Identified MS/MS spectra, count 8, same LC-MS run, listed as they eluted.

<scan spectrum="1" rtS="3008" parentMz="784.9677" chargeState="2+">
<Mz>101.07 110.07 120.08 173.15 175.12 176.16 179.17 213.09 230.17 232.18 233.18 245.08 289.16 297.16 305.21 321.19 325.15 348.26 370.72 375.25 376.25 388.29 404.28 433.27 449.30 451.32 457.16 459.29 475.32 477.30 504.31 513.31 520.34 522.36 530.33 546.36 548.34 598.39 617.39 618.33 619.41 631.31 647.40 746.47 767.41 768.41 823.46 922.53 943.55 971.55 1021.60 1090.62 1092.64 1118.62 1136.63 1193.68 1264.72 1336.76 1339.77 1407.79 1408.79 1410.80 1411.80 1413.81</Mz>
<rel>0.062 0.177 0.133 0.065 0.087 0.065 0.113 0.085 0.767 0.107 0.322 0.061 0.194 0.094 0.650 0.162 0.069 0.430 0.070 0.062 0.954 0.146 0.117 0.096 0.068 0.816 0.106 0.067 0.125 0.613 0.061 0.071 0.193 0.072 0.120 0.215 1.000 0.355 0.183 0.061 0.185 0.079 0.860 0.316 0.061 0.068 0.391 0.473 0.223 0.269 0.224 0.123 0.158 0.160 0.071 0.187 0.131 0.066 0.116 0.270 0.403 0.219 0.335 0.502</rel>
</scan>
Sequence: [TMTpro]-ATAVVD[Dehydrated]GAFK[TMTpro]
Probability correct: 85%
Not ruled out: nothing close
Monoisotopic mass: 1567.9219 Da
Precursor neutral mass: 1567.921 Da
Explained peaks:
- imm. F, 120.08
- whole tag, 305.21
- VD[Dehydrated]GA internal, 325.15
- a1, 348.26
- b1, 376.25
- a2, 449.30
- y1, 451.32
- b2-H2O, 459.29
- b2, 477.30
- a3, 520.34
- b3-H2O, 530.33
- b3, 548.34
- y2, 598.39
- a4, 619.41
- b4, 647.40
- b5, 746.47
- y5, 823.46
- y6, 922.53
- a8, 943.55
- b8, 971.55
- y7, 1021.60
- a9, 1090.62
- y8, 1092.64
- b9, 1118.62
- y9, 1193.68

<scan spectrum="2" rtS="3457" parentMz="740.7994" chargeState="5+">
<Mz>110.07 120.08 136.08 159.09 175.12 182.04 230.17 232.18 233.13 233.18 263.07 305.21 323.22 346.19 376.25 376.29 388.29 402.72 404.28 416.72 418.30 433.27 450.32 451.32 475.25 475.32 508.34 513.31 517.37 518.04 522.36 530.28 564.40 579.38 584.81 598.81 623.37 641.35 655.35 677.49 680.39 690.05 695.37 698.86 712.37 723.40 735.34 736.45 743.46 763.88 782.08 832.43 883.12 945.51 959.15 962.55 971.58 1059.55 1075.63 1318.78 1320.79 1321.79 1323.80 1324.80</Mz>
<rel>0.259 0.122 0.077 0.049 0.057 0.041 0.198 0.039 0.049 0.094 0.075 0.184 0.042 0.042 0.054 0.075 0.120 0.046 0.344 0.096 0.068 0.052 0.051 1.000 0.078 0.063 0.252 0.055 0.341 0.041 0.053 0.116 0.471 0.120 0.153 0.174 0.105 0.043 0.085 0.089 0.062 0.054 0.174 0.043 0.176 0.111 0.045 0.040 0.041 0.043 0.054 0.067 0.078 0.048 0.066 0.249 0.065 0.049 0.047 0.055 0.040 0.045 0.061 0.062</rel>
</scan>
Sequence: [TMTpro]-QFDHLNHLNPDK[TMTpro]FESTDLDM[Oxidation]LIK[TMTpro] picked at isotope +1
Probability correct: 98%
Not ruled out: nothing close
Monoisotopic mass: 3697.9596 Da
Precursor neutral mass: 3698.961 Da (M+1 peak)
Explained peaks:
- imm. H, 110.07
- imm. F, 120.08
- DM[Oxidation] internal, 263.07
- whole tag, 305.21
- b4 2+, 416.72
- b1, 433.27
- y1, 451.32
- b9 3+, 475.25
- b6 2+, 530.28
- y2, 564.40
- b7 2+, 598.81
- b8 2+, 655.35
- y3, 677.49
- b12 3+, 690.05
- b3, 695.37
- b9 2+, 712.37
- b14 3+, 782.08
- b4, 832.43
- b17 3+, 883.12
- b5, 945.51
- b19 3+, 959.15
- b6, 1059.55

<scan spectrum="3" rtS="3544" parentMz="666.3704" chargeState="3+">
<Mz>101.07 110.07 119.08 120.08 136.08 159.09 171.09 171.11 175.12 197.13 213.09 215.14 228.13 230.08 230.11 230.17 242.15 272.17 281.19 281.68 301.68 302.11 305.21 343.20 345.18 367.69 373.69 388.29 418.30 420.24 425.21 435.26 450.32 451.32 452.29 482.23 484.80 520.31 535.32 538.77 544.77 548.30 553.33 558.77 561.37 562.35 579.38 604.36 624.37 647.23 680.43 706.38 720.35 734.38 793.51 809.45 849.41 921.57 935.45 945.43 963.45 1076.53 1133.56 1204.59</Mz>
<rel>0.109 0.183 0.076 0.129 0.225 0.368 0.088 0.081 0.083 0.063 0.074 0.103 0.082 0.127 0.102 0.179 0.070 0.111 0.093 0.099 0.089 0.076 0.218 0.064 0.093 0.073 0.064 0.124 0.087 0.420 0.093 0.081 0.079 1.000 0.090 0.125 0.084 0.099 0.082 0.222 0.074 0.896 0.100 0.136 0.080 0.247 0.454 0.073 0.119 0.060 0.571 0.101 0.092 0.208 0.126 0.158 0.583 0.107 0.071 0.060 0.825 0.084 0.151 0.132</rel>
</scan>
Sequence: [TMTpro]-DQWDNLGALTQK[TMTpro]
Probability correct: 99%
Not ruled out: nothing close
Monoisotopic mass: 1996.0875 Da
Precursor neutral mass: 1996.089 Da
Explained peaks:
- imm. Q, 101.07
- imm. W, 159.09
- LG internal, 171.11
- LT-H2O internal, 197.13
- LT internal, 215.14
- NL internal, 228.13
- DN internal, 230.08
- TQ internal, 230.11
- LGA internal, 242.15
- y2-NH3 2+, 281.68
- WD internal, 302.11
- whole tag, 305.21
- LTQ internal, 343.20
- b1, 420.24
- y1, 451.32
- y6-H2O 2+, 452.29
- a2, 520.31
- b2, 548.30
- y2-H2O, 561.37
- y2-NH3, 562.35
- y2, 579.38
- y3, 680.43
- a3, 706.38
- b3, 734.38
- y4, 793.51
- b4, 849.41
- y6, 921.57
- a5, 935.45
- b5-H2O, 945.43
- b5, 963.45
- b6, 1076.53
- b7, 1133.56
- b8, 1204.59

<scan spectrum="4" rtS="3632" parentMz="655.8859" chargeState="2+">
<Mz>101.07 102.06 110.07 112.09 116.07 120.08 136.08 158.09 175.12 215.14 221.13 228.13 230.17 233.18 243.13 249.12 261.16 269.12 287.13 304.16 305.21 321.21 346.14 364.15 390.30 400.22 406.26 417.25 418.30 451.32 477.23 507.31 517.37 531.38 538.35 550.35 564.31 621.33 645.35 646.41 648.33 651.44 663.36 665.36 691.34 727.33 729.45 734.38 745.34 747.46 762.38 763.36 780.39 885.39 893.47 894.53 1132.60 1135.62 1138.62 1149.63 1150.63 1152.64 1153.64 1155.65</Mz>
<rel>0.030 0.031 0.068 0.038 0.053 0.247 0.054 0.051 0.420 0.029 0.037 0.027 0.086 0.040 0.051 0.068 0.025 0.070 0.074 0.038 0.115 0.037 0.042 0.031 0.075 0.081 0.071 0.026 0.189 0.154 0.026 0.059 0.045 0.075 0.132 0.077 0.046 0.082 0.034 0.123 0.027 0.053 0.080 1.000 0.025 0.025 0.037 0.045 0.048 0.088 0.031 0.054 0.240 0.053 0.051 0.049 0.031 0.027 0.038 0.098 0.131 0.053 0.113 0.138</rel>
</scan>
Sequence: [TMTpro]-LLN[Deamidated]TFLER
Probability correct: 99%
Not ruled out: nothing close
Monoisotopic mass: 1309.7566 Da
Precursor neutral mass: 1309.757 Da
Explained peaks:
- imm. E, 102.06
- imm. R-NH3, 112.09
- imm. F, 120.08
- y1-NH3, 158.09
- y1, 175.12
- LE-CO internal, 215.14
- TF-CO internal, 221.13
- LE internal, 243.13
- TF internal, 249.12
- FL internal, 261.16
- y2-NH3, 287.13
- y2, 304.16
- whole tag, 305.21
- N[Deamidated]TF-H2O internal, 346.14
- N[Deamidated]TF internal, 364.15
- a1, 390.30
- y3-NH3, 400.22
- y3, 417.25
- b1, 418.30
- LN[Deamidated]TF internal, 477.23
- b2, 531.38
- y4, 564.31
- b3, 646.41
- y5-NH3, 648.33
- y5, 665.36
- b4-H2O, 729.45
- b4, 747.46
- y6-H2O, 762.38
- y6-NH3, 763.36
- y6, 780.39
- y7, 893.47
- b5, 894.53

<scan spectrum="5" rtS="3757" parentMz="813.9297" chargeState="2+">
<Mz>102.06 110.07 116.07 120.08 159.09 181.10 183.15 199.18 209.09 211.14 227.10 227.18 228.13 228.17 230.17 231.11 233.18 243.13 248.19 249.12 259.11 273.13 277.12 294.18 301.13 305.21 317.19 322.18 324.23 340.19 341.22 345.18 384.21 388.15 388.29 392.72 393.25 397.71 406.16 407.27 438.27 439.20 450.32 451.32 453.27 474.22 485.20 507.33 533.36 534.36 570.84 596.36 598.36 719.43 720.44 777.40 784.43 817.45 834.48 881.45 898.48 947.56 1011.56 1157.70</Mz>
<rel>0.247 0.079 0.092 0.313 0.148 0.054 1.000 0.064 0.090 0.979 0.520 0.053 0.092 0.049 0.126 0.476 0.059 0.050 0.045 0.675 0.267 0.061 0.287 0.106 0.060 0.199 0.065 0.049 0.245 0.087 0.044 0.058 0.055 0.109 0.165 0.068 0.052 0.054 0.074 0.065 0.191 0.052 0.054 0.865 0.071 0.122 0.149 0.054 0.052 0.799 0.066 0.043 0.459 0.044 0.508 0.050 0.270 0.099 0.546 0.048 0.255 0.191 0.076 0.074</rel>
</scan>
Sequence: EFEPLLNWM[Oxidation]K[TMTpro]
Probability correct: 99%
Not ruled out: nothing close
Monoisotopic mass: 1625.8448 Da
Precursor neutral mass: 1625.845 Da
Explained peaks:
- a1, 102.06
- imm. F, 120.08
- imm. W, 159.09
- a2, 249.12
- b2-H2O, 259.11
- b2, 277.12
- whole tag, 305.21
- EPL-H2O internal, 322.18
- PLL internal, 324.23
- EPL internal, 340.19
- LLN internal, 341.22
- b3-H2O, 388.15
- b3, 406.16
- PLLN internal, 438.27
- y1, 451.32
- EPLL internal, 453.27
- b4-H2O, 485.20
- y2-CH4SO, 534.36
- y2, 598.36
- y3-CH4SO, 720.44
- y3, 784.43
- y4-CH4SO, 834.48
- y4-NH3, 881.45
- y4, 898.48
- y5-CH4SO, 947.56
- y5, 1011.56
- y7-CH4SO, 1157.70

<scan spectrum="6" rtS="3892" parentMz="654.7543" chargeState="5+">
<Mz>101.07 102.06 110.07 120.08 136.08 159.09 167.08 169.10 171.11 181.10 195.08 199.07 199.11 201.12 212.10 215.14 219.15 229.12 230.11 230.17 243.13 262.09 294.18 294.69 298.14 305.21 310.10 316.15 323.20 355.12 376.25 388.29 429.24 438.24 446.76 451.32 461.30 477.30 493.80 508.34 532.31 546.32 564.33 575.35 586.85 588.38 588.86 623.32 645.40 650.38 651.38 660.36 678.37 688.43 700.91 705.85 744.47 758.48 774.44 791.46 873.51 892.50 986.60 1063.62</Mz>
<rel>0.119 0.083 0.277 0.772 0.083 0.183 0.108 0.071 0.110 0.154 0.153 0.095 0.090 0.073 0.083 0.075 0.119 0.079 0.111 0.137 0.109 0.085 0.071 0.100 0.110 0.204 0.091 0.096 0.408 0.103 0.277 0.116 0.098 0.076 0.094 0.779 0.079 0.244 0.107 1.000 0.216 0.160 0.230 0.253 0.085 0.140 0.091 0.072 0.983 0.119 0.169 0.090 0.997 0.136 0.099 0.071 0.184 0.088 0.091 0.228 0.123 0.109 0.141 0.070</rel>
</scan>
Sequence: [TMTpro]-ATSNLTQENM[Oxidation]PTLFVESVLEVHGK[TMTpro] picked at isotope +1
Probability correct: 99%
Not ruled out: nothing close
Monoisotopic mass: 3267.7306 Da
Precursor neutral mass: 3268.735 Da (M+1 peak)
Explained peaks:
- imm. Q, 101.07
- imm. E, 102.06
- imm. H, 110.07
- imm. F, 120.08
- PT-CO internal, 171.11
- PT-H2O internal, 181.10
- PT internal, 199.11
- VE-CO internal, 201.12
- TQ-H2O internal, 212.10
- LT internal, 215.14
- VE internal, 229.12
- TQ internal, 230.11
- LE internal, 243.13
- NM[Oxidation] internal, 262.09
- VES-H2O internal, 298.14
- whole tag, 305.21
- VES internal, 316.15
- y3 2+, 323.20
- b1, 376.25
- ESVL internal, 429.24
- y1, 451.32
- b2, 477.30
- y6 2+, 493.80
- y2, 508.34
- b3-H2O, 546.32
- b3, 564.33
- y8 2+, 586.85
- y3, 645.40
- a4, 650.38
- y9 2+, 651.38
- b4-H2O, 660.36
- b4, 678.37
- y10 2+, 700.91
- y4, 744.47
- y11 2+, 774.44
- b5, 791.46
- y5, 873.51
- b6, 892.50
- y6, 986.60

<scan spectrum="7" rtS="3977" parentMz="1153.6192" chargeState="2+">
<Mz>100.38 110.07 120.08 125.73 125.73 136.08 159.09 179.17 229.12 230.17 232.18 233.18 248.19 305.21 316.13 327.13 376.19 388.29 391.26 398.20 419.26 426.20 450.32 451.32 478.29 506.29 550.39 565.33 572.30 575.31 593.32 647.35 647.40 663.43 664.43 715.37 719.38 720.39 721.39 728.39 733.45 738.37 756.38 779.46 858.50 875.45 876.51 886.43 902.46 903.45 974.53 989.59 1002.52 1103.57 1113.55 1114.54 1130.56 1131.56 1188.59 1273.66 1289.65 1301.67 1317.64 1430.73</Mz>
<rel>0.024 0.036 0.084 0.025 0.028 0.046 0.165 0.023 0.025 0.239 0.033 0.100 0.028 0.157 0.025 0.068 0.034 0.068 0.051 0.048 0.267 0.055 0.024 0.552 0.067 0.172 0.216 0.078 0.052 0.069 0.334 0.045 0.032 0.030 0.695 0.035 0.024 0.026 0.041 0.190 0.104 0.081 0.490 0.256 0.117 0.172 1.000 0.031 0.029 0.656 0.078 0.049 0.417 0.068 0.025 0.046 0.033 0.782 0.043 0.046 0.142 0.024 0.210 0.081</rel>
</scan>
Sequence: [TMTpro]-NSSYFVEWIPN[Deamidated]NVK[TMTpro]
Probability correct: 99%
Not ruled out: nothing close
Monoisotopic mass: 2305.2240 Da
Precursor neutral mass: 2305.224 Da
Explained peaks:
- imm. F, 120.08
- imm. Y, 136.08
- imm. W, 159.09
- VE internal, 229.12
- whole tag, 305.21
- EW internal, 316.13
- PN[Deamidated]N internal, 327.13
- FVE internal, 376.19
- a1, 391.26
- b1, 419.26
- PN[Deamidated]NV internal, 426.20
- y1, 451.32
- a2, 478.29
- b2, 506.29
- y2, 550.39
- a3, 565.33
- b3-H2O, 575.31
- b3, 593.32
- y3-NH3, 647.40
- y3, 664.43
- a4, 728.39
- b4-H2O, 738.37
- b4, 756.38
- y4, 779.46
- y5, 876.51
- b5-NH3, 886.43
- b5, 903.45
- a6, 974.53
- y6, 989.59
- b6, 1002.52
- a7, 1103.57
- b7-H2O, 1113.55
- b7-NH3, 1114.54
- b7, 1131.56
- a8, 1289.65
- b8, 1317.64
- b9, 1430.73

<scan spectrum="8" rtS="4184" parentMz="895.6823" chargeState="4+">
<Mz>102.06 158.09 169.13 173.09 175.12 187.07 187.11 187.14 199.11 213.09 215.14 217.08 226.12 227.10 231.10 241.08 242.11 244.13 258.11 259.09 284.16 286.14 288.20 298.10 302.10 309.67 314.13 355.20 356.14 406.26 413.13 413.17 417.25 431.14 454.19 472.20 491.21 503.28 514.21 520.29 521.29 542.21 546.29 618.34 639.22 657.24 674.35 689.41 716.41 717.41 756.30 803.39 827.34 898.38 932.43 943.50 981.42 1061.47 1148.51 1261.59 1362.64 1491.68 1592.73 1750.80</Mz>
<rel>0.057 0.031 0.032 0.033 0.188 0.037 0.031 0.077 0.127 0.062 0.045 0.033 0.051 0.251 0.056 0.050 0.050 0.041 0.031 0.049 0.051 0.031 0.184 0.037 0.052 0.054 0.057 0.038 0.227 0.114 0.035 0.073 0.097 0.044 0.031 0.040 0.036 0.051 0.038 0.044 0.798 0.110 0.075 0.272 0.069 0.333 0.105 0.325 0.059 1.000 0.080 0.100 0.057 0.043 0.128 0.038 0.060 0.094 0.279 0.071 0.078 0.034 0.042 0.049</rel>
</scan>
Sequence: [TMTpro]-TDPVPEEGEDVAATISATETLSEEEQEELR picked at isotope +1
Probability correct: 99%
Not ruled out: nothing close
Monoisotopic mass: 3577.6967 Da
Precursor neutral mass: 3578.700 Da (M+1 peak)
Explained peaks:
- imm. E, 102.06
- y1-NH3, 158.09
- AT internal, 173.09
- y1, 175.12
- EG internal, 187.07
- TI-CO internal, 187.14
- PE-CO internal, 199.11
- DP internal, 213.09
- TI internal, 215.14
- SE internal, 217.08
- AAT-H2O internal, 226.12
- PE internal, 227.10
- TE internal, 231.10
- EE-H2O internal, 241.08
- AAT internal, 244.13
- EQ internal, 258.11
- EE internal, 259.09
- DVA internal, 286.14
- y2, 288.20
- GED internal, 302.10
- PEE internal, 356.14
- b1, 406.26
- PEEG internal, 413.17
- y3, 417.25
- EGED internal, 431.14
- b2-H2O, 503.28
- b2, 521.29
- PEEGE internal, 542.21
- y4, 546.29
- b3, 618.34
- PEEGED internal, 657.24
- y5, 674.35
- a4, 689.41
- b4, 717.41
- y6, 803.39
- y7, 932.43
- b6, 943.50
- y8, 1061.47
- y9, 1148.51
- y10, 1261.59
- y11, 1362.64
- y12, 1491.68
- y13, 1592.73
- y15, 1750.80

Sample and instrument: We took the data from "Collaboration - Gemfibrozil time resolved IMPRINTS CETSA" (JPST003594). Sample source (organism): Homo sapiens. PC3 cells treated with gemfibrozil or DMSO, heat-challenged at several temperatures, soluble proteins digested, TMT16 labelled and pooled per temperature, fractionated offline, analysed on a Q Exactive. Sample details: strain: PC3; fraction: 12. The peptides come from proteins digested with trypsin. For these measurements the instrument was Q Exactive and fragmentation was done by HCD.